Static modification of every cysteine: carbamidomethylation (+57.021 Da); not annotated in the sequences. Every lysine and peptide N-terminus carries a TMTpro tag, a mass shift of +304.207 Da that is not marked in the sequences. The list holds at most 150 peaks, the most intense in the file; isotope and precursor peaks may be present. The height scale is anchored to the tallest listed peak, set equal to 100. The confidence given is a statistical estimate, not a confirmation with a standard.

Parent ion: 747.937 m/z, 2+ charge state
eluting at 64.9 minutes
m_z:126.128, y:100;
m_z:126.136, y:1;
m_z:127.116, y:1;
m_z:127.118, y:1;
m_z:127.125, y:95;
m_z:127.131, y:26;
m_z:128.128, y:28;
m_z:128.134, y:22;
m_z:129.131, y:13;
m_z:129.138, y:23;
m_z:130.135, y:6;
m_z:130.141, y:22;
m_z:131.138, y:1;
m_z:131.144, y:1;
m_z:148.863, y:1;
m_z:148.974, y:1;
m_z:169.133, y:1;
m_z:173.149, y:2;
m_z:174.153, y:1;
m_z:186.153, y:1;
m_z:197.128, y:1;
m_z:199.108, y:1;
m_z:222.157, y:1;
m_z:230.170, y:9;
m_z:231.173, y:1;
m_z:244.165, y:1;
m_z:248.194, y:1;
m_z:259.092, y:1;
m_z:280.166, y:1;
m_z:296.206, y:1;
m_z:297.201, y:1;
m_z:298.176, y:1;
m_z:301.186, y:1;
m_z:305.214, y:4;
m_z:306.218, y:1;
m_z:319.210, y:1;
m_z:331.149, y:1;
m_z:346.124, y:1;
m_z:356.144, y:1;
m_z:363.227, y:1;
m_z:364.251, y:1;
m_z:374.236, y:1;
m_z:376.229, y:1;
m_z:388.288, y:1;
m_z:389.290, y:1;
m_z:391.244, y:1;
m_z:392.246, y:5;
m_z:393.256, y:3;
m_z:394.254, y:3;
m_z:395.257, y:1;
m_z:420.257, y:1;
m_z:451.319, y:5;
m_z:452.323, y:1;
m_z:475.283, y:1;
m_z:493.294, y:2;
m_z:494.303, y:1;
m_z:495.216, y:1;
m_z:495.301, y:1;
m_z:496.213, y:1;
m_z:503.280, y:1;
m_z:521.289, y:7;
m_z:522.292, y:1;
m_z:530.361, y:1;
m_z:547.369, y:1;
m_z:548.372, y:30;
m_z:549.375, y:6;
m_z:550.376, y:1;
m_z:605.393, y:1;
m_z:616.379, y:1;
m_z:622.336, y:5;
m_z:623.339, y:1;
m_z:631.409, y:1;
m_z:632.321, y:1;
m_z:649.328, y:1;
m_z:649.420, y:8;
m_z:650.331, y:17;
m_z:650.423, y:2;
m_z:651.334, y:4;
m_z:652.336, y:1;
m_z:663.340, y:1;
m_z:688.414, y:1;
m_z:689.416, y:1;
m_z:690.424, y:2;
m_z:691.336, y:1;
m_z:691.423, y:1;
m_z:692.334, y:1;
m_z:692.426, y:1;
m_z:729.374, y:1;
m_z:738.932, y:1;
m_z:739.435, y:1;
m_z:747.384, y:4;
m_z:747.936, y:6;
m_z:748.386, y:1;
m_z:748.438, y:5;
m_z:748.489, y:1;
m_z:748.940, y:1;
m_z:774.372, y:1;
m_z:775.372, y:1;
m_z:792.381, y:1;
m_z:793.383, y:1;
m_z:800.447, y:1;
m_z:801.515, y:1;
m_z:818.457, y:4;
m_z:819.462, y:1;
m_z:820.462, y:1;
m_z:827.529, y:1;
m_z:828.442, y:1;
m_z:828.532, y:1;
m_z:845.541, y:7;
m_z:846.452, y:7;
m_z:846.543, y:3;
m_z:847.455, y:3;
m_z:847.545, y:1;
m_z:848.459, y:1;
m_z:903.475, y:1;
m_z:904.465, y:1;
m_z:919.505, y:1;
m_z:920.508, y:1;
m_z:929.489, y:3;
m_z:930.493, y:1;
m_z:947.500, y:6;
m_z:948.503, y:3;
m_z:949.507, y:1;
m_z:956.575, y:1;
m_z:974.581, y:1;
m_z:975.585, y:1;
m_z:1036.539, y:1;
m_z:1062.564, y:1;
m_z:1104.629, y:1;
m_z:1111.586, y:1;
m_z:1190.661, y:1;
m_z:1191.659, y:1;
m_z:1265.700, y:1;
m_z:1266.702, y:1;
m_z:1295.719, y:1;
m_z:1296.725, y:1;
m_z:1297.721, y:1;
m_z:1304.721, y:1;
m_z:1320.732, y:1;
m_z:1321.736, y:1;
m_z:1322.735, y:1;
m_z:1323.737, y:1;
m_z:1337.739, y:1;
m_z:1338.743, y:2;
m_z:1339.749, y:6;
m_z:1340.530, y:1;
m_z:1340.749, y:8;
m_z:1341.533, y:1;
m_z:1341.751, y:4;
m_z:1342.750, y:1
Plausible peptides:
- SEEPVTPK (99%)
Monoisotopic mass: 1493.8587 Da
Backbone bonds with an ion: 6 of 7
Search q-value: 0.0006
Protein: Titin (TTN, Q8WZ42)
Location: 31243-31250
Species: Homo sapiens
Order not fixed by the main ion series: P4-V5
Explained peaks: 126.128 -> reporter, 126.136 -> reporter, 127.118 -> reporter, 127.125 -> reporter, 127.131 -> reporter, 128.128 -> reporter, 128.134 -> reporter, 129.131 -> reporter, 129.138 -> reporter, 130.135 -> reporter, 130.141 -> reporter, 131.138 -> reporter, 131.144 -> reporter, 169.133 -> internal PV-CO, 197.128 -> internal PV, 199.108 -> internal TP, 259.092 -> internal EE, 280.166 -> internal PVT-H2O, 298.176 -> internal PVT, 305.214 -> tag ion, 306.218 -> tag ion iso1, 356.144 -> internal EEP, 364.251 -> a_1+, 392.246 -> b_1+, 451.319 -> y_1+, 452.323 -> y_1+ iso1, 493.294 -> a_2+, 503.280 -> b_2-H2O+, 521.289 -> b_2+, 522.292 -> b_2+ iso1, 530.361 -> y_2-H2O+, 548.372 -> y_2+, 549.375 -> y_2+ iso1, 550.376 -> y_2+ iso2, 622.336 -> a_3+, 623.339 -> a_3+ iso1, 631.409 -> y_3-H2O+, 632.321 -> b_3-H2O+, 649.420 -> y_3+, 650.331 -> b_3+, 650.423 -> y_3+ iso1, 651.334 -> b_3+ iso1, 652.336 -> b_3+ iso2, 729.374 -> b_4-H2O+, 738.932 -> precursor-H2O++, 739.435 -> precursor-H2O++ iso1, 747.936 -> precursor++, 748.438 -> precursor++ iso1, 748.940 -> precursor++ iso2, 818.457 -> a_5+, 819.462 -> a_5+ iso1, 820.462 -> a_5+ iso2, 827.529 -> y_5-H2O+, 828.442 -> b_5-H2O+, 828.532 -> y_5-H2O+ iso1, 845.541 -> y_5+, 846.452 -> b_5+, 846.543 -> y_5+ iso1, 847.455 -> b_5+ iso1, 847.545 -> y_5+ iso2, 848.459 -> b_5+ iso2, 919.505 -> a_6+, 920.508 -> a_6+ iso1, 929.489 -> b_6-H2O+, 930.493 -> b_6-H2O+ iso1, 947.500 -> b_6+, 948.503 -> b_6+ iso1, 949.507 -> b_6+ iso2, 956.575 -> y_6-H2O+, 974.581 -> y_6+, 975.585 -> y_6+ iso1

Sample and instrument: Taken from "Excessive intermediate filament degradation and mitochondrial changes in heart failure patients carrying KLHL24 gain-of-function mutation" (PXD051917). Sample species: Homo sapiens. Digestion protease: trypsin. MS2 spectra: HCD, acquired on Orbitrap Exploris 480.